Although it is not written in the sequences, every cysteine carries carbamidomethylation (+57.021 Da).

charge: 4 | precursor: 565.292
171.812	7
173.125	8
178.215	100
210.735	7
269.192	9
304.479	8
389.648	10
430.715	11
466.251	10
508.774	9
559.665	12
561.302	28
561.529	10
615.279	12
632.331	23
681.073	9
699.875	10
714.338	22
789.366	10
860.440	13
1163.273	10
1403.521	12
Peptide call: DRDDIVK(gg)TVIEPMASEGLR 0.90
Calculated mass: 2257.1372 Da | Intensity explained: 34% | Bonds covered: 5 of 18 | Species: Homo sapiens | Observed mass: 2257.139 Da
Peak identities:
561.302 y5
632.331 y6
860.440 y8
430.715 y8++
615.279 b5
714.338 b6
699.875 b11++

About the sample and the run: The biological material was derived from Homo sapiens. Digest: trypsin. The spectra come from Orbitrap Fusion Lumos, and fragmentation was by HCD.